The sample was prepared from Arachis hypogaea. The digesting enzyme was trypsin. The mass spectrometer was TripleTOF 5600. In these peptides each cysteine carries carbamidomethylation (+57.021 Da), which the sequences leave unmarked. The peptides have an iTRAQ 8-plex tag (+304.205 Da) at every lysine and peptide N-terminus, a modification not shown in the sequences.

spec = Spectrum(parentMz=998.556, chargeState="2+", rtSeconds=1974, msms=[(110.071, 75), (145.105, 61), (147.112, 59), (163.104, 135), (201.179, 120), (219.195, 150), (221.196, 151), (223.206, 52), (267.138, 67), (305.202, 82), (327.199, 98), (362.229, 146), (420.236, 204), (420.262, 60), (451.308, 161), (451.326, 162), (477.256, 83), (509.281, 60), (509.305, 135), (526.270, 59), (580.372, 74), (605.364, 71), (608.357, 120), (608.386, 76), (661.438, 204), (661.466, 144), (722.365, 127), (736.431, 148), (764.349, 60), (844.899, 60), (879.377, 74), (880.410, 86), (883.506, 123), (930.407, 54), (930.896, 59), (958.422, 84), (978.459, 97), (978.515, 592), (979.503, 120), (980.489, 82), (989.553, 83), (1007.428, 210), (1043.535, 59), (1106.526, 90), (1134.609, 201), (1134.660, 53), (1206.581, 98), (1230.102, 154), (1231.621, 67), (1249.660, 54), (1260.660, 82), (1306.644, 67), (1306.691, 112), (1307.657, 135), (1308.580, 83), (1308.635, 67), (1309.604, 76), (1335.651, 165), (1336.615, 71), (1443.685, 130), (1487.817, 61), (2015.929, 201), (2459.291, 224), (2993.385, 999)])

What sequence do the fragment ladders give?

Taking the precursor at m/z 998.556 with its charge of 2+, we get a neutral mass of 1995.097 Da.

The y series goes from the C-terminus, and its starting value is water plus a proton (19.018):
y1 451.326: +432.308 = K(+304.21)
y3 661.466: +210.140 = a gap (could be L/I + P, in either order)
y 1260.660: +599.194 = a gap, not read here
From: last y ion; to: whole peptide (MH+); difference: 735.44 = a gap, not read here

b-ion series, N-terminus onward, starting at 1.007 (a proton):
b1 362.229: +361.222 = G with the terminal +304.21
b2 509.305: +147.076 = F
b3 608.386: +99.081 = V
b4 736.431: +128.045 = Q
b5 883.506: +147.075 = F
b6 1043.535: +160.029 = C(+57.02)
b7 1206.581: +163.046 = Y

Between the cleavages of b 1206.581 and y 661.466, by the precursor mass: 129.07 = E

Together the steps give GFVQFCYE<210.140>K, with each open stretch written as its mass.

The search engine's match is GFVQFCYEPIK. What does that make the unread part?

PI accounts for the 210.140 gap (calc. 210.137).
The peptide's calculated mass is 1995.075 Da.

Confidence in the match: very high
Annotation: 451.33: y1; 661.47: y3; 1260.66: y7; 1487.82: y9; 362.23: b1; 509.31: b2; 608.39: b3; 736.43: b4; 883.51: b5; 1043.54: b6; 1206.58: b7; 1335.65: b8; 580.37: a3; 989.55: precursor-H2O++